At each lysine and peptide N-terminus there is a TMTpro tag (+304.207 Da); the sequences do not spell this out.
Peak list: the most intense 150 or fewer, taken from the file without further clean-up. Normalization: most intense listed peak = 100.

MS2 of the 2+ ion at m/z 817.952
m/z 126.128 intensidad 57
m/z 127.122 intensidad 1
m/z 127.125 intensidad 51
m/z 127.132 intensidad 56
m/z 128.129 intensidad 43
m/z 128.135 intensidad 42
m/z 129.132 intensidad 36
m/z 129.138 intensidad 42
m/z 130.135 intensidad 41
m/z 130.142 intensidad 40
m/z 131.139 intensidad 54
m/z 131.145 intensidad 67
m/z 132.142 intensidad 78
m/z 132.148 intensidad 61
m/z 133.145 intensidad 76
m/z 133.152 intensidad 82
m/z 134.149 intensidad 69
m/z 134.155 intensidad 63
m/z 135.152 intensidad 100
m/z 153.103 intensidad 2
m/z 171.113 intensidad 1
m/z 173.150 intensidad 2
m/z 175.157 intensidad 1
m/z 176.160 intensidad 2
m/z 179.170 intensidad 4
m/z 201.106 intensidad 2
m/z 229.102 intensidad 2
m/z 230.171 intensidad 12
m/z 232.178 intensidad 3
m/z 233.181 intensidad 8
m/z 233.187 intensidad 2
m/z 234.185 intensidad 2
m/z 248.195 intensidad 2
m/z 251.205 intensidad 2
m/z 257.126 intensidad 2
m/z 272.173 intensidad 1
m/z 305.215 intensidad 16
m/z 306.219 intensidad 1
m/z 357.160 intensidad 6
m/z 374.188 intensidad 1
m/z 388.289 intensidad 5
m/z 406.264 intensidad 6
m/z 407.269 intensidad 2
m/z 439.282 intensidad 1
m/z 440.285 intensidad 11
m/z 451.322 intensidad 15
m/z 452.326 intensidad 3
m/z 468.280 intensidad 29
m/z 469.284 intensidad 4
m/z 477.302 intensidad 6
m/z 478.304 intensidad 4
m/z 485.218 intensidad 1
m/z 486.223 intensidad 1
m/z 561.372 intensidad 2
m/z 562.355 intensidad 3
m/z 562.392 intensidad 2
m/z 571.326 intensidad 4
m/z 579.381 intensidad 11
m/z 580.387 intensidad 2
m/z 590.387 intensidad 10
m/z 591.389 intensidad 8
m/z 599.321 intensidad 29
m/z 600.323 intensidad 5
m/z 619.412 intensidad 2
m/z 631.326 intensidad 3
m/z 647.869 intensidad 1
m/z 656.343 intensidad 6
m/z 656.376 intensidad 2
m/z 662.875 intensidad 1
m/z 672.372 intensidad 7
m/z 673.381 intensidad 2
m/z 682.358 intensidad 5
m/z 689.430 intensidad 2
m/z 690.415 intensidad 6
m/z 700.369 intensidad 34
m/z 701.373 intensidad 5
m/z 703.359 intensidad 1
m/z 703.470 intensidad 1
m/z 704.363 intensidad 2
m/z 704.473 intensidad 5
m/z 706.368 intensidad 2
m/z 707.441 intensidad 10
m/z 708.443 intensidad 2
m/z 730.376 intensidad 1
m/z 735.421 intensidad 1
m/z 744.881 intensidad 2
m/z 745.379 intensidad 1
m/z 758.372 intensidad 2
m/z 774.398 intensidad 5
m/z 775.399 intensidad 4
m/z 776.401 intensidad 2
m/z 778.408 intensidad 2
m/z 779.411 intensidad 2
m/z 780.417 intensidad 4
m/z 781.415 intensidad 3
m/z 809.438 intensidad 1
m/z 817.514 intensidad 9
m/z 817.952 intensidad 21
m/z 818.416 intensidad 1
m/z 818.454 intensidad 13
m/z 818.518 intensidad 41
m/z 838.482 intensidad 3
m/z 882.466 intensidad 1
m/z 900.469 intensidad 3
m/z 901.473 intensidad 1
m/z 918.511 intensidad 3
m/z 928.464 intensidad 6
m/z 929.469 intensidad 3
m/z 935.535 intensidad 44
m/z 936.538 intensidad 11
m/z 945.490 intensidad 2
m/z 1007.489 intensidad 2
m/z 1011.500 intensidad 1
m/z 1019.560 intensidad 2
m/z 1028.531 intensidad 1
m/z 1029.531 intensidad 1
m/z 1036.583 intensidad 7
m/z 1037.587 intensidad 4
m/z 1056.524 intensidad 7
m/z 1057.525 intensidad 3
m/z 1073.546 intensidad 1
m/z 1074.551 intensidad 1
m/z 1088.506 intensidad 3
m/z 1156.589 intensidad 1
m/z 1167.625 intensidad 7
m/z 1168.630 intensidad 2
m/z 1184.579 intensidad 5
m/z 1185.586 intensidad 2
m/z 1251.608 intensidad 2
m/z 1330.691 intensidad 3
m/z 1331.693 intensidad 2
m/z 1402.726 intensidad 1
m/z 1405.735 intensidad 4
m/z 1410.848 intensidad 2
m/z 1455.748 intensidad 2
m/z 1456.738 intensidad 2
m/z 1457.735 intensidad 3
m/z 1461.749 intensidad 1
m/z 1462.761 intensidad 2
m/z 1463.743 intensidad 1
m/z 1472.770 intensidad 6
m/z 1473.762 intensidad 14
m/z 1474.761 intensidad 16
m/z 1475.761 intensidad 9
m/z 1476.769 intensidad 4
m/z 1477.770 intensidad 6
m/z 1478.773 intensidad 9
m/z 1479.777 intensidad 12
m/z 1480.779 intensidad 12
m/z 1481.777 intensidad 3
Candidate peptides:
- YMTPMQQK (99%)
PTMs: only the fixed ones | Formula: C60[13C]14H121N13[15N]4O19S2 | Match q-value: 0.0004 | Organism: Mus musculus | Neutral mass: 1633.889 Da | Order not fixed by the main ion series: none
Annotated peaks: [(451.322, "y_1"), (579.381, "y_2"), (707.441, "y_3"), (838.482, "y_4"), (935.535, "y_5"), (1036.583, "y_6"), (1167.625, "y_7"), (468.280, "b_1"), (599.321, "b_2"), (700.369, "b_3"), (928.464, "b_5"), (1056.524, "b_6"), (1184.579, "b_7"), (561.372, "y_2-H2O"), (562.355, "y_2-NH3"), (689.430, "y_3-H2O"), (690.415, "y_3-NH3"), (918.511, "y_5-NH3"), (1019.560, "y_6-NH3"), (682.358, "b_3-H2O"), (440.285, "a_1"), (571.326, "a_2"), (672.372, "a_3"), (900.469, "a_5"), (1028.531, "a_6"), (1156.589, "a_7"), (809.438, "precursor-NH3²⁺"), (817.952, "precursor²⁺"), (201.106, "PM-CO internal"), (229.102, "PM internal"), (257.126, "QQ internal"), (357.160, "PMQ internal"), (485.218, "PMQQ internal"), (305.215, "intact tag"), (126.128, "reporter ion"), (127.122, "reporter ion"), (127.125, "reporter ion"), (127.132, "reporter ion"), (128.129, "reporter ion"), (128.135, "reporter ion"), (129.132, "reporter ion"), (129.138, "reporter ion"), (130.135, "reporter ion"), (130.142, "reporter ion"), (131.139, "reporter ion"), (131.145, "reporter ion"), (132.142, "reporter ion"), (132.148, "reporter ion"), (133.145, "reporter ion"), (133.152, "reporter ion"), (134.149, "reporter ion"), (134.155, "reporter ion"), (135.152, "reporter ion"), (306.219, "intact tag iso1"), (452.326, "y_1 iso1"), (469.284, "b_1 iso1"), (580.387, "y_2 iso1"), (600.323, "b_2 iso1"), (673.381, "a_3 iso1"), (701.373, "b_3 iso1"), (708.443, "y_3 iso1"), (818.454, "precursor²⁺ iso1"), (901.473, "a_5 iso1"), (929.469, "b_5 iso1"), (936.538, "y_5 iso1"), (1029.531, "a_6 iso1"), (1037.587, "y_6 iso1"), (1057.525, "b_6 iso1"), (1168.630, "y_7 iso1"), (1185.586, "b_7 iso1")]

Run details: Source organism: Mus musculus. Experimental condition: run type: fraction series; material: cerebellum; fraction: 20. The digest was prepared with trypsin. The instrument was Orbitrap Exploris 480, and the fragmentation method was HCD.